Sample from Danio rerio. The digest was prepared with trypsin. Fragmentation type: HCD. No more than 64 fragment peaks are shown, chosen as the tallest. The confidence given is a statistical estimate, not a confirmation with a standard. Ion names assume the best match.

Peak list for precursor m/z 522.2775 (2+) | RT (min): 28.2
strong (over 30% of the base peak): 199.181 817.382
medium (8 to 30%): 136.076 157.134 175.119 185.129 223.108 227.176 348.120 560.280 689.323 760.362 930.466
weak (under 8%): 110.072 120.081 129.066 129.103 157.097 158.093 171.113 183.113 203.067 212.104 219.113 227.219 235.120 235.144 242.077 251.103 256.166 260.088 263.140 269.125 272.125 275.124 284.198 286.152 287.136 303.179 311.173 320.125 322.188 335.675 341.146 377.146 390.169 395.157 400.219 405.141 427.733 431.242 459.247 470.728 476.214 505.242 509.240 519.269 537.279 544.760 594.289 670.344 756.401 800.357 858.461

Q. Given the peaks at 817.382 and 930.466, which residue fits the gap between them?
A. Difference 113.084, in line with leucine or isoleucine (L/I) (residue mass 113.084).

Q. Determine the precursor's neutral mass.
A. 1042.540 Da [(m/z − 1.00728) × 2].

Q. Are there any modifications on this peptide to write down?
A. None.

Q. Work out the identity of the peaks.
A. y1 (175.12), y2 (303.18), y3 (431.24), y4 (560.28), y5 (689.32), y6 (760.36), y7 (817.38), y8 (930.47), b2 (227.18), b3 (284.20), y1-NH3 (158.09), y2-NH3 (286.15), y7-NH3 (800.36), a2 (199.18), int GA (129.07), int LG (171.11)

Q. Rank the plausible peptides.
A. LLGAEEQQR
How sure: 99%

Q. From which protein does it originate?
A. Integrin alpha 3 protein (itga3b, D7PS99), residues 139 to 147.

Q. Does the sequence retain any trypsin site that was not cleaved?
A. No site was missed.

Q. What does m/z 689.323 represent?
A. The signal at m/z 689.323 corresponds to y5, namely the last 5 residues (EEQQR), charge 1+.

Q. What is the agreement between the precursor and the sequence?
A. That is an error of -0.3 ppm, since the calculated m/z is 522.2776.